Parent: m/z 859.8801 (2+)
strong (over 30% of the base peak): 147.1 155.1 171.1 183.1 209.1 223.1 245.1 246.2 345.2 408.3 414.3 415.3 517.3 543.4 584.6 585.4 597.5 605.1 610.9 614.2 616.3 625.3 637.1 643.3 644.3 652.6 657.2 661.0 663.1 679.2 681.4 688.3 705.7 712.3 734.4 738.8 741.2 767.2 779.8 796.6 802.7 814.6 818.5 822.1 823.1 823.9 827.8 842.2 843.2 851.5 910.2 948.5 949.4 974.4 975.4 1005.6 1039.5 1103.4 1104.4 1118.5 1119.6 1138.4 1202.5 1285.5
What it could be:
1) (+42.01)-SDQDHSM(+15.99)DEVTAVVK - very high
Modified residues: acetylation on the N-terminus and oxidation on M7; Monoisotopic mass: 1717.7465 Da; Precursor error: -0.5 ppm; Explained intensity: 26%; Backbone bonds with an ion: 8 of 14; Species: Mus musculus; Order taken from the database: S1-D2, Q3-H5, M7-D8, T11-V13
Fragment assignments: {"147.1": "y1 +K", "246.2": "y2 +V", "517.3": "y5 +TAV", "245.1": "b2 +(+42.01)-SD", "625.3": "b5 +QDH", "712.3": "b6 +S", "974.4": "b8 +M(+15.99)D", "1103.4": "b9 +E", "1202.5": "b10 +V", "345.2": "a3 or y3", "616.3": "y6 or y11²⁺", "975.4": "b8+i", "1104.4": "b9+i"}

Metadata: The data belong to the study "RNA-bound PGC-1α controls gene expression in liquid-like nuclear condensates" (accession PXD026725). The biological material was derived from Mus musculus. The study asks how the C-terminal domain of the transcriptional coactivator PGC-1α binds RNA and assembles protein complexes in muscle cells. Recombinant His-tagged PGC-1α CTD was used to pull down interacting proteins from C2C12 myotube nuclear extracts, with or without RNase treatment, against no-bait controls; TMT proteomics was also performed. The digestion used trypsin. MS2 resolution: low (0.5 m/z tolerance).